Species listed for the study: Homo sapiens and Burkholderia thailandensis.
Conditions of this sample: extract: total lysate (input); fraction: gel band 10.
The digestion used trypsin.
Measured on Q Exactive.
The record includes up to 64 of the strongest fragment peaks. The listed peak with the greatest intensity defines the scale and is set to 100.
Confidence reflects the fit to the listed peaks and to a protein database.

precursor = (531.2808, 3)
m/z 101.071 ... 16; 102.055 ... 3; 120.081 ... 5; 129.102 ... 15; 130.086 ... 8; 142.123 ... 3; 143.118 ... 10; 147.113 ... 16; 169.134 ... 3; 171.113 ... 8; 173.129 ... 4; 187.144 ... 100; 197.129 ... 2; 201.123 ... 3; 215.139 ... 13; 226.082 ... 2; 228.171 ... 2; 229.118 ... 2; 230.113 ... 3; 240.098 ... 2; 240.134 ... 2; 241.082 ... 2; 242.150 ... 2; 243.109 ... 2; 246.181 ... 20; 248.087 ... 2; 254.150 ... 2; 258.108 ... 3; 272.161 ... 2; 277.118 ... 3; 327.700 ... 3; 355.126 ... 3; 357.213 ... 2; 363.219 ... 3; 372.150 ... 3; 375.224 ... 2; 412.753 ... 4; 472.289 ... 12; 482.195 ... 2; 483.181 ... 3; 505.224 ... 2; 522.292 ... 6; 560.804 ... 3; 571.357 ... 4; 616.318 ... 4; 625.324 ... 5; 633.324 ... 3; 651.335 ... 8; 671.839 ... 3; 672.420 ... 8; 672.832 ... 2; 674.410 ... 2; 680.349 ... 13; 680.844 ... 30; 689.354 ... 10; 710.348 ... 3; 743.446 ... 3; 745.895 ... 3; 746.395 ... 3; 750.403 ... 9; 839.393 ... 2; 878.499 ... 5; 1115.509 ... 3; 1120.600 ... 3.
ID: TLQENQKVEFEVK (secure, 99%)
Mods: none | Elemental formula: C70H114N18O24 | Precursor mass error: -3.0 ppm | Matched intensity: 77% | Cleavages seen: 11 of 12 | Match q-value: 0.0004 | Protein match: Cold shock-like protein CspA (C7S16_4078, A0AAW9D6M6) | Protein positions: 41-53 | Protein's organism: Burkholderia thailandensis | Observed mass: 1590.821 Da
Explained peaks: 101.071 [imm Q] | 102.055 [imm E] | 120.081 [imm F] | 129.102 [y1-H2O] | 130.086 [y1-NH3] | 147.113 [y1] | 187.144 [a2] | 197.129 [b2-H2O] | 201.123 [internal VE-CO] | 215.139 [b2] | 228.171 [y2-H2O] | 229.118 [internal VE] | 230.113 [internal QE-CO] | 240.098 [internal QE-H2O] | 242.150 [internal LQ] | 243.109 [internal NQ] | 246.181 [y2] | 258.108 [internal QE] | 277.118 [internal EF] | 357.213 [y3-H2O] | 372.150 [internal QEN] | 375.224 [y3] | 522.292 [y4] | 560.804 [y9^2+] | 616.318 [y10-H2O^2+] | 625.324 [y10^2+] | 633.324 [y5-H2O] | 651.335 [y5] | 680.349 [y11-H2O^2+] | 680.844 [y11-NH3^2+] | 689.354 [y11^2+] | 745.895 [y12^2+] | 746.395 [y12^2+ isotope] | 750.403 [y6] | 878.499 [y7] | 1120.600 [y9]